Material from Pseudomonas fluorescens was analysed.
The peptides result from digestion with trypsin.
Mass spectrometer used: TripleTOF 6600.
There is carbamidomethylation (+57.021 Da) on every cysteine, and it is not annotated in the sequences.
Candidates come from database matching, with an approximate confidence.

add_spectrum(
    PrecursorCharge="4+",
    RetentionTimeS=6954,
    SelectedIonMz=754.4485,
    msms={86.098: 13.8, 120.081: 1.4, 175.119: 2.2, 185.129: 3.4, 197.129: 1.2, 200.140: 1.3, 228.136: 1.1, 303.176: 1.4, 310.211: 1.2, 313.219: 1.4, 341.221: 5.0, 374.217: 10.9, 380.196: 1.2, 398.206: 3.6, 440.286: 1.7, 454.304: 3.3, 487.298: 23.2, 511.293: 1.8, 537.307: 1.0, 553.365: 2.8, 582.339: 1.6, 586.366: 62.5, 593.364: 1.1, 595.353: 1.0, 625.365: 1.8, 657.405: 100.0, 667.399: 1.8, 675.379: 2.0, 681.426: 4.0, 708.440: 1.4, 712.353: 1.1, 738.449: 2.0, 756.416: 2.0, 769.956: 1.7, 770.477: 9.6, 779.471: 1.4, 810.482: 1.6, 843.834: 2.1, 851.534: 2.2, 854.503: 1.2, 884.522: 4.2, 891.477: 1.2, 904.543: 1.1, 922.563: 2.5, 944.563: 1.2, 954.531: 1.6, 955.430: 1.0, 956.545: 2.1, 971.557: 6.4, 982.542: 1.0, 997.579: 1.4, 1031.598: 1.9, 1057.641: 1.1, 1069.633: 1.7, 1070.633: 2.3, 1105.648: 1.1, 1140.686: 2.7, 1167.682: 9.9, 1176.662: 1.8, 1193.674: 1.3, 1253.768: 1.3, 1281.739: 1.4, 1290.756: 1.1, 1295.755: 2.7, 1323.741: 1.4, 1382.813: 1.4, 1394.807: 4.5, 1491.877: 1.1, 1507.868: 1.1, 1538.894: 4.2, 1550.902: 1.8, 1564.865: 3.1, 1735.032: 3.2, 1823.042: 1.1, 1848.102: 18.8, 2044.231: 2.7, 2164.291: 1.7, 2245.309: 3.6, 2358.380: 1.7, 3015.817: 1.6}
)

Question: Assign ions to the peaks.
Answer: 175.119 y1 +R; 303.176 y2 +Q; 374.217 y3 +A; 487.298 y4 +L; 586.366 y5 +V; 657.405 y6 +A; 770.477 y7 +L; 884.522 y8 +N; 971.557 y9 +S; 1070.633 y10 +V; 1167.682 y11 +P; 2164.291 y20; 854.503 y24+++; 185.129 b2 +IA; 454.304 b5 +IGV; 553.365 b6 +V; 681.426 b7 +Q; 738.449 b8 +G; 851.534 b9 +L; 922.563 b10 +A; 1069.633 b11 +F; 1140.686 b12 +A; 1253.768 b13 +L; 1382.813 b14 +E; 1538.894 b15 +R; 769.956 b15++; 1735.032 b17 +PV; 1848.102 b18 +L; 2044.231 b20 +PV; 2245.309 b22 +SN; 2358.380 b23 +L; 954.531 y9-NH3; 1057.641 b21-NH3++; 197.129 PV internal; 200.140 VQ-CO internal; 228.136 VQ internal; 310.211 PVL internal; 341.221 AIGV internal; 398.206 PVSN internal; 593.364 PVLPVS internal; 86.098 immonium L/I; 120.081 immonium F

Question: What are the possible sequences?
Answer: IAIGVVQGLAFALERPVLPVSNLAVLAQR
Certainty: 0.99